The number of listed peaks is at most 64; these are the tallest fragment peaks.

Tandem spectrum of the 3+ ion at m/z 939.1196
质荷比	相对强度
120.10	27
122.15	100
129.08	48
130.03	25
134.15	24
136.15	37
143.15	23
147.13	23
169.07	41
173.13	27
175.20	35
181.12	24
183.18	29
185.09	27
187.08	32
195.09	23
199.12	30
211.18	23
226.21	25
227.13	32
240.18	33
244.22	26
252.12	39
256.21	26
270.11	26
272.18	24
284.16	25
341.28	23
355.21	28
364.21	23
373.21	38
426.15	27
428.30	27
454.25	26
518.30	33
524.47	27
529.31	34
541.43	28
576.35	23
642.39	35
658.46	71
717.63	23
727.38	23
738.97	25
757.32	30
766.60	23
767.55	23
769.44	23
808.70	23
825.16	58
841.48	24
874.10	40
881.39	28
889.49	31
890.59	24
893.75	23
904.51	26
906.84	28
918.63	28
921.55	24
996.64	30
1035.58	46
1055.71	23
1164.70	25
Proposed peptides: no reliable match
Observed mass: 2814.337 Da

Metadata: Sample species: Homo sapiens. Conditions of this sample: material: formalin-fixed paraffin-embedded brain tissue; clinical group: normal brain. Mass spectrometer used: Orbitrap Fusion Lumos. Expect fragment mass errors of up to 0.5 m/z.